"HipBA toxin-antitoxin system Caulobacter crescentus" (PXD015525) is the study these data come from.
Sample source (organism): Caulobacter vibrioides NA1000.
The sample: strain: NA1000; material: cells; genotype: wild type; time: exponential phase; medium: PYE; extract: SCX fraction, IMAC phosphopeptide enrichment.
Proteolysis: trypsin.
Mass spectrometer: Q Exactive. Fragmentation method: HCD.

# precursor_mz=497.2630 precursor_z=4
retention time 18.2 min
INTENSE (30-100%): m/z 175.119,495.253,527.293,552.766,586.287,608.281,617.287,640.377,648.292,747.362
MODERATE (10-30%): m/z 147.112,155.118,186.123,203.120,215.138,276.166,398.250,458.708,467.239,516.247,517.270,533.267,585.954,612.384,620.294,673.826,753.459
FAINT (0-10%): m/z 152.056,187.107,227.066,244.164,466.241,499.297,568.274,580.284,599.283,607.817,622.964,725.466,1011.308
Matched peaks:
175.119: y1
186.123: int(GK)
276.166: y2
398.250: b3
495.253: y9++
499.297: a4
527.293: b4
533.267: y4
552.766: y10++
608.281: y11-H2O++
612.384: a5
617.287: y11++
640.377: b5
648.292: y5
673.826: y12++
725.466: a6
747.362: y6
753.459: b6
Rank 1: RQIEILEDGGKVDQETR (near certain, 99%)
Modifications: none | Monoisotopic mass: 1985.0178 Da | Precursor mass error: +2.6 ppm | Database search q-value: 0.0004 | From protein: Aspartyl/glutamyl-tRNA(Asn/Gln) amidotransferase subunit B (gatB, Q9A5L1) | Residues whose order the peaks leave open: R1-I3, G9-K11, Q14-E15